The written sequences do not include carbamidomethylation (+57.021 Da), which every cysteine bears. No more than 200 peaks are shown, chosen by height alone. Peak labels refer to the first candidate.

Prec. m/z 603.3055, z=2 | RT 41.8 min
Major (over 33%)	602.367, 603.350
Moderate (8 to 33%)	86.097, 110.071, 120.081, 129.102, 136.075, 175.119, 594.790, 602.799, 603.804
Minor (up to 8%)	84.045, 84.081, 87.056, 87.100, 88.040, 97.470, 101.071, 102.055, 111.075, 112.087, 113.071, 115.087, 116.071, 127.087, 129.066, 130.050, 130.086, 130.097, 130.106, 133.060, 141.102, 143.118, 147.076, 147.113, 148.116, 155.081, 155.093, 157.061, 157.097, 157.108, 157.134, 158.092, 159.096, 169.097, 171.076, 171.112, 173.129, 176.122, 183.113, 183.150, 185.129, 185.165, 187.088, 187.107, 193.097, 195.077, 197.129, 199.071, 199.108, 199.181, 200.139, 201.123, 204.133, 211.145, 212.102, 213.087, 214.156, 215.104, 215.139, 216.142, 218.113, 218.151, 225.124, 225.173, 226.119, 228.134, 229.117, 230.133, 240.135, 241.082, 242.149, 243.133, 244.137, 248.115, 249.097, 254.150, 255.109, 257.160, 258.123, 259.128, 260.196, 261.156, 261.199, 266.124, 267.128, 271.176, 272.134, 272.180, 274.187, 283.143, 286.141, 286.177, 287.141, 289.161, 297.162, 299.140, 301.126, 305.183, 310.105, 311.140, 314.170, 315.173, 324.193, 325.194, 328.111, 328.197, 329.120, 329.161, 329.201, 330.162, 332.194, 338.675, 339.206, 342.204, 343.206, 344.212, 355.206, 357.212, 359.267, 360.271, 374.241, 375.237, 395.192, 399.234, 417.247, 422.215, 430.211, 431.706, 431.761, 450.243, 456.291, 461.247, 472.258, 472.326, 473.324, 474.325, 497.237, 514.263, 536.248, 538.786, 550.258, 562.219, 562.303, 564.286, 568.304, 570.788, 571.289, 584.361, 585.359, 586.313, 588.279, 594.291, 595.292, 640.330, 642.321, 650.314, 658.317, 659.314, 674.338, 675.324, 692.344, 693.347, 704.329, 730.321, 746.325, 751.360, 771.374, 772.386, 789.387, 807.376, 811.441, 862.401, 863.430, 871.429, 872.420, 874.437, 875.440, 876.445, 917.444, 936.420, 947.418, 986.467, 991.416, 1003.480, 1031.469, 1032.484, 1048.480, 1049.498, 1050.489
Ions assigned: 84.045: Imm-E-18 | 86.097: Imm-L/I | 87.056: Imm-N | 87.100: Imm-L/I iso1 | 88.040: Imm-D | 101.071: Imm-Q | 102.055: Imm-E | 112.087: Imm-R-17 | 120.081: Imm-F | 157.108: y1-18 | 158.092: y1-17 | 159.096: y1-17 iso1 | 175.119: y1 | 176.122: y1 iso1 | 272.134: y2-17 | 289.161: y2 | 395.192: b6^2 | 399.234: b3 | 497.237: b4-17 | 514.263: b4 | 564.286: y4 | 594.291: parent-18^2 | 594.790: parent-17^2 | 595.292: parent-17^2 iso1 | 642.321: b5 | 675.324: y5-17 | 692.344: y5 | 693.347: y5 iso1 | 771.374: b6-18 | 789.387: b6 | 807.376: y6 | 917.444: b7 | 936.420: y7 | 1049.498: y8
Match: RLEDQFQNR
ID confidence: confident, 99%
Calculated monoisotopic mass: 1204.5949 Da
Error: +1.3 ppm
Explained intensity: 19%
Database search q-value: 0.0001
Species: Mus musculus
Order not shown by the fragments: none

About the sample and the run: The sample is from Mus musculus. Experimental condition: genotype: wild type. The enzyme used for digestion was trypsin. Spectra were recorded on Q Exactive Plus using HCD fragmentation.